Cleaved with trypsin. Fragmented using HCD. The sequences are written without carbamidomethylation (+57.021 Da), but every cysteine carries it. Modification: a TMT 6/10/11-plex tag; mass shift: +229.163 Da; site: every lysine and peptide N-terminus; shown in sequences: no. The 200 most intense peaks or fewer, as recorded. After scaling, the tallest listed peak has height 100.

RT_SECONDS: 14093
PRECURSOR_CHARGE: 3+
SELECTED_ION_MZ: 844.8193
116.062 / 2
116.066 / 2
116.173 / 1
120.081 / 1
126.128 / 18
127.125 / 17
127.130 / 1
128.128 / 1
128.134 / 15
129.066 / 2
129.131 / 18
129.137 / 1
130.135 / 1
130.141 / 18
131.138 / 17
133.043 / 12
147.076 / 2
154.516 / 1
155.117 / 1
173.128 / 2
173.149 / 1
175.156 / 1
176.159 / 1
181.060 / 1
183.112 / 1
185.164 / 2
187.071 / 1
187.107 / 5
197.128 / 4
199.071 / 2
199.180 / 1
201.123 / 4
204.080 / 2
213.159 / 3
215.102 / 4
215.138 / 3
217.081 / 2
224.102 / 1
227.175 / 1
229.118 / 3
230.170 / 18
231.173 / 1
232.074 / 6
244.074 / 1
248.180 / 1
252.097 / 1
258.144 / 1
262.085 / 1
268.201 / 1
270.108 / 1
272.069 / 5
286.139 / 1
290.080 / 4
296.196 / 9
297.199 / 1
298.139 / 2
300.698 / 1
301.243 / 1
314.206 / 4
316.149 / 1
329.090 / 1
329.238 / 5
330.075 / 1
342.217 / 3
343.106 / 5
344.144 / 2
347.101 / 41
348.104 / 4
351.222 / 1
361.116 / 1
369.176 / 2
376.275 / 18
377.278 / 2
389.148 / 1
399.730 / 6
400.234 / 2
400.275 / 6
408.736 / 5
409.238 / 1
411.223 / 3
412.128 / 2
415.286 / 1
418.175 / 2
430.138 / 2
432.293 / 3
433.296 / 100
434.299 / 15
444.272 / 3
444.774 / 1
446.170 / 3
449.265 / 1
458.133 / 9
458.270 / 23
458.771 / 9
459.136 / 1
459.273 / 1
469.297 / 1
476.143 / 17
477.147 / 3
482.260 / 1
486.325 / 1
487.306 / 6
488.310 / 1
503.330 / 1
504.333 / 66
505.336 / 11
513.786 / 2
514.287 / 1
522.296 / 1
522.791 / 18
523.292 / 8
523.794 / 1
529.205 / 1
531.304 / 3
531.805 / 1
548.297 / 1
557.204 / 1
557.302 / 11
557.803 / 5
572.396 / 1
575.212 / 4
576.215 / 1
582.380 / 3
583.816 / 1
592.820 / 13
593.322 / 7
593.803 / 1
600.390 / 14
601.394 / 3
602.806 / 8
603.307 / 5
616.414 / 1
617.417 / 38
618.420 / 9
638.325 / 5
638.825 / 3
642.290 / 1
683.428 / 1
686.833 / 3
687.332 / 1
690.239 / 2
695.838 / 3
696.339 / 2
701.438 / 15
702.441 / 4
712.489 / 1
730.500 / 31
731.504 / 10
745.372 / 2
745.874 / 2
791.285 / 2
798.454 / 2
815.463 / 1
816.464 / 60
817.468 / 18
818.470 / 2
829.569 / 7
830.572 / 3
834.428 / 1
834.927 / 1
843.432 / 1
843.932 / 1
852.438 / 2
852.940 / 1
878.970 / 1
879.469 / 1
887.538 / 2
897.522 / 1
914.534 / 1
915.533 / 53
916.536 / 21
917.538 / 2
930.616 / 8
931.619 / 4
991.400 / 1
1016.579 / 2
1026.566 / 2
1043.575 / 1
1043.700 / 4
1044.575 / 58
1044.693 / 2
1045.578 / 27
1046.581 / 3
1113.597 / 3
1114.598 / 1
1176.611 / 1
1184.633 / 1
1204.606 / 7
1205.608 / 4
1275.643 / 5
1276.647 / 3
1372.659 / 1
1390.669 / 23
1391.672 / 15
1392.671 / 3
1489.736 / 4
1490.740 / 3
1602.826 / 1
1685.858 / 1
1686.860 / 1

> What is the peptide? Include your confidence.
#1 VASLTDVECADVLTVLLAGK [0.99]

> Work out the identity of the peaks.
y2 433.296, y3 504.333, b6 816.464, b8 1044.575, b7 915.533, int CAD 347.101, y4 617.417, y5 730.500, b8 isotope 1045.578, b11 1390.669, b7 isotope 916.536, b6 isotope 817.468, y1 376.275, reporter ion 129.131, reporter ion 126.128, intact tag 230.170, reporter ion 130.141, int ECAD 476.143, reporter ion 131.138, reporter ion 127.125, reporter ion 128.134, b11 isotope 1391.672, y2 isotope 434.299, b5 701.438, b4 600.390, immonium C(cam) 133.043, y3 isotope 505.336, y5 isotope 731.504, y4 isotope 618.420, int VLT-H2O 296.196, y7 930.616, y6 829.569, b9 1204.606, b3 487.306, b2 400.275, int CA 232.074, int EC-H2O 272.069, int ECA-H2O 343.106, b1 329.238, int DV-CO 187.107, b10 1275.643, int EC 290.080, y8 1043.700, b5 isotope 702.441, int LT-H2O 197.128, int CAD isotope 348.104, int DV 215.102, b12 1489.736, int VLT 314.206, y7 isotope 931.619, int SL 201.123, b9 isotope 1205.608, b12 isotope 1490.740, int LT 215.138, b8 2nd isotope 1046.581, b4 isotope 601.394, b10 isotope 1276.647, int ECAD isotope 477.147, int VE 229.118, b4-H2O 582.380, int VL 213.159, int CADV 446.170, y6 isotope 830.572, b11 2nd isotope 1392.671, y1 isotope 377.278, int VL-CO 185.164, int TDV-H2O 298.139, b7 2nd isotope 917.538, int SL-CO 173.128, int AG 129.066, a8 1016.579, int TD 217.081, a7 887.538, int TD-H2O 199.071, b8-H2O 1026.566, b6-H2O 798.454, int DVE 344.144, b6 2nd isotope 818.470, int CA-CO 204.080, a1 301.243, y4-NH3++ 300.698, b5-H2O 683.428, a9 1176.611, int VEC 389.148, reporter ion 129.137, int ADV 286.139, b11-H2O 1372.659, int LL-CO 199.180, b14-H2O isotope 1686.860, a4 572.396, reporter ion 128.128, int LL 227.175, intact tag isotope 231.173, int AD 187.071, y6++ 415.286, b14-H2O 1685.858, b7-H2O 897.522, int VLT-H2O isotope 297.199, b3 isotope 488.310, reporter ion 130.135, int ECA 361.116, b3-H2O 469.297, reporter ion 127.130, y3-H2O 486.325, int EC-CO 262.085, int SL-H2O 183.112, b13 1602.826, int TDV 316.149

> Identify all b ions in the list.
b1, b2, b3, b4, b5, b6, b7, b8, b9, b10, b11, b12 and b13.

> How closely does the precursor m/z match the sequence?
The calculated m/z equals 844.8168; accordingly, the error equals +2.9 ppm.

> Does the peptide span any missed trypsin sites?
Missed cleavages: none.

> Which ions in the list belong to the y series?
y1, y2, y3, y4, y5, y6, y7 and y8.